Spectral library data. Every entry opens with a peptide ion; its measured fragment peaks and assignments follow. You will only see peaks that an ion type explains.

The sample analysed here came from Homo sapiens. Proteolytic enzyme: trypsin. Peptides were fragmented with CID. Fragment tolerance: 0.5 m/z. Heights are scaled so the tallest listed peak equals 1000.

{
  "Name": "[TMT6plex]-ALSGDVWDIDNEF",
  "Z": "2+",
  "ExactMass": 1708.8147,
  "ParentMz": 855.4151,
  "ions": [[414.2,115,"b2+"],[524.1,181,"y4+"],[752.1,308,"y6+"],[772.1,285,"b6+"],[938.2,229,"y7+"],[939.2,105,"y7+ 13C"],[958.3,868,"b7+"],[959.5,262,"b7+ 13C"],[1073.3,207,"b8+"],[1074.4,136,"b8+ 13C"],[1186.4,1000,"b9+"],[1187.4,352,"b9+ 13C"],[1301.5,142,"b10+"],[1302.4,88,"b10+ 13C"],[1415.4,128,"b11+"],[1416.5,90,"b11+ 13C"]]
}
Reliability: almost certain